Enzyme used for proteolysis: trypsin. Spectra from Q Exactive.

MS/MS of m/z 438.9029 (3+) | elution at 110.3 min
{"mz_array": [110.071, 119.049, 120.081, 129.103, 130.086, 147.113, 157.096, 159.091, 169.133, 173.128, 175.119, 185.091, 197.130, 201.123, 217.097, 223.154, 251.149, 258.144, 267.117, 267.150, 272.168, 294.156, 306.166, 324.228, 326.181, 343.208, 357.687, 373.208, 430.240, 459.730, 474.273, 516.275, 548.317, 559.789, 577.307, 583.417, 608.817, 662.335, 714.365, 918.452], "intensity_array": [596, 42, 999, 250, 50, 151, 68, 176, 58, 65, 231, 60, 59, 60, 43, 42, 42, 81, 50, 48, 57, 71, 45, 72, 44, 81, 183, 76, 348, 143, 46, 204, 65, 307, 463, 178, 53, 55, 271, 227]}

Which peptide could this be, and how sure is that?
VPSLGFHFSPAR
P(correct): 99%

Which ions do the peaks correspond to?
110.071: immonium H; 120.081: immonium F; 157.096: int. PS-CO; 169.133: a2; 173.128: int. SL-CO; 175.119: y1; 185.091: int. PS; 197.130: b2; 201.123: int. SL; 258.144: int. SLG; 326.181: y3-NH3; 343.208: y3; 357.687: y6++; 430.240: y4; 459.730: y8++; 516.275: y9++; 559.789: y10++; 577.307: y5; 714.365: y6; 918.452: y8

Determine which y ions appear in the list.
y1, y3, y4, y5, y6, y8, y9 and y10.

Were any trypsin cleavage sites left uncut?
None.

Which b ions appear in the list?
b2.